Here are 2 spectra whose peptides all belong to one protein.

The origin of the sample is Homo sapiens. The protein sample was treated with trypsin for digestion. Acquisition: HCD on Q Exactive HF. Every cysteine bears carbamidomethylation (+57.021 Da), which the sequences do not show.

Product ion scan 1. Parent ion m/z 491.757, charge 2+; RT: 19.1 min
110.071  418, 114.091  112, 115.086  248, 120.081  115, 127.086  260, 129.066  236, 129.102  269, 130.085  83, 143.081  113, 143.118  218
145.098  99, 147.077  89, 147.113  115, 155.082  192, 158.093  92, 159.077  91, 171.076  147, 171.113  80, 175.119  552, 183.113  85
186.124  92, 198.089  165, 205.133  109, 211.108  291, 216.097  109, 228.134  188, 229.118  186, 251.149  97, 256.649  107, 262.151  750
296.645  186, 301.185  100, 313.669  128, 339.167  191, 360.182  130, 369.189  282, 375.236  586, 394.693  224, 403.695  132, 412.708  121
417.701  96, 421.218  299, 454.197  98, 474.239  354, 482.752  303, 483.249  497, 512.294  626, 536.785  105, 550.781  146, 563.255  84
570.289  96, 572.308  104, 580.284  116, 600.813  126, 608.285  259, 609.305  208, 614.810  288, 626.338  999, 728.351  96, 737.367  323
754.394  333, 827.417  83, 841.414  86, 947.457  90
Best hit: [Formyl]-LSQNHISR, 0.90
Peak annotations: y1 +R = 175.119 | y2 +S = 262.151 | y3 +I = 375.236 | y4 +H = 512.294 | y4++ = 256.649 | y5 +N = 626.338 | y5++ = 313.669 | y6 +Q = 754.394 | y7++ +S = 421.218 | b2 +[Formyl]-LS = 229.118 | b5 +QNH = 608.285 | y1-NH3 = 158.093 | y5-NH3 = 609.305 | y6-NH3 = 737.367 | y6-NH3++ = 369.189 | y7-NH3++ = 412.708 | b2-H2O = 211.108 | b3-H2O = 339.167 | b4-NH3 = 454.197 | a1 = 114.091 | a5 = 580.284 | p-H2O++ = 482.752 | p-NH3++ = 483.249 | internal SQ-H2O = 198.089 | internal SQ = 216.097 | internal HI = 251.149 | H immonium = 110.071

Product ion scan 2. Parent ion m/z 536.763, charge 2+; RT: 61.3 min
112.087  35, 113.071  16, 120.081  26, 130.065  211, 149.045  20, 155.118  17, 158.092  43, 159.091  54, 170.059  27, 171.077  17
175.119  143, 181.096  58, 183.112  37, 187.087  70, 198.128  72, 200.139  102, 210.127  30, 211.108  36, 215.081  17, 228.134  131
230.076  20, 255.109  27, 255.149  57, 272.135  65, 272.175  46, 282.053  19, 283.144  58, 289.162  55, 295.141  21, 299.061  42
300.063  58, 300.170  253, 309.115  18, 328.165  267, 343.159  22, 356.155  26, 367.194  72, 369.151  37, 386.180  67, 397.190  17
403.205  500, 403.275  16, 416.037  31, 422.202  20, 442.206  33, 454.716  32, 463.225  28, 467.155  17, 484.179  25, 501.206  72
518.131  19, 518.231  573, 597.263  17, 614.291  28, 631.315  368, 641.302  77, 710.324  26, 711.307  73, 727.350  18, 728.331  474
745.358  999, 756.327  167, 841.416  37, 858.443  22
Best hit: [Formyl]-WINLDNNR, 0.90
Peak annotations: y1 +R = 175.119 | y2 +N = 289.162 | y3 +N = 403.205 | y4 +D = 518.231 | y5 +L = 631.315 | y6 +N = 745.358 | y7 +I = 858.443 | b1 +[Formyl]-W = 215.081 | b2 +I = 328.165 | b3 +N = 442.206 | y1-NH3 = 158.092 | y2-NH3 = 272.135 | y3-NH3 = 386.180 | y4-NH3 = 501.206 | y5-NH3 = 614.291 | y6-H2O = 727.350 | y6-NH3 = 728.331 | y7-NH3 = 841.416 | a1 = 187.087 | a2 = 300.170 | internal IN-CO = 200.139 | internal IN = 228.134 | internal DN = 230.076 | internal NLD = 343.159 | R-NH3 immonium = 112.087 | W immonium = 159.091

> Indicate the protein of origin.
Prolargin (PRELP, P51888).

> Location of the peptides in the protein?
WINLDNNR (130-137), LSQNHISR (178-185).

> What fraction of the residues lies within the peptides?
16 of 382 residues, which is 4%.